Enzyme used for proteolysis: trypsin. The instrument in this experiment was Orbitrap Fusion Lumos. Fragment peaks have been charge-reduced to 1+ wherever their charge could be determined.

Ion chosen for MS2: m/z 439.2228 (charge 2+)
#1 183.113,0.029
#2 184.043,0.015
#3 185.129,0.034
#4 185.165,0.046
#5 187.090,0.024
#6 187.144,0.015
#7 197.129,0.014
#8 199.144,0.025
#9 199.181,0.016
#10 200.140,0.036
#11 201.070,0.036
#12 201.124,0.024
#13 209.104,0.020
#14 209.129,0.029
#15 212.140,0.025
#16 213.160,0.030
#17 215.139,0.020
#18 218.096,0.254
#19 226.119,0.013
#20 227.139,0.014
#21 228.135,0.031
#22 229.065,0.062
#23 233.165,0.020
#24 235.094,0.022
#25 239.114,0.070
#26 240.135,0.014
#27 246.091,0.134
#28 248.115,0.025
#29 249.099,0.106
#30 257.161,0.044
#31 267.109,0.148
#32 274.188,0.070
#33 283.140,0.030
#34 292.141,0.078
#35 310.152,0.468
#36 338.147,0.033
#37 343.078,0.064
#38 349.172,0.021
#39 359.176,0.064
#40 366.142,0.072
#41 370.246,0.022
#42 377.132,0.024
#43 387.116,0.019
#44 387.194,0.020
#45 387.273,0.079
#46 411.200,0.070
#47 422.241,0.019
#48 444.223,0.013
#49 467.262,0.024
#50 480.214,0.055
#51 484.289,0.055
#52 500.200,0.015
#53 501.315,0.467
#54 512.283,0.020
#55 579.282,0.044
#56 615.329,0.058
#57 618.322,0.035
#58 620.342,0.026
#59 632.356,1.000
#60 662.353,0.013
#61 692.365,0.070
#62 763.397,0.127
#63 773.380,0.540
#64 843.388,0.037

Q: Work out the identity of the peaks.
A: 274.188 = y2 +VR, 387.273 = y3 +L, 501.315 = y4 +N, 632.356 = y5 +M, 763.397 = y6 +M, 246.091 = b2 +NM, 377.132 = b3 +M, 257.161 = y2-NH3, 370.246 = y3-NH3, 484.289 = y4-NH3, 615.329 = y5-NH3, 229.065 = b2-NH3, 218.096 = a2, 185.165 = int(LV-CO), 200.140 = int(NL-CO), 213.160 = int(LV), 228.135 = int(NL), 359.176 = int(MNL)

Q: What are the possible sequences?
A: NMMNLVR (confidence 0.99)

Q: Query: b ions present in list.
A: b2 and b3.

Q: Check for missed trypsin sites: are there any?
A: It has none.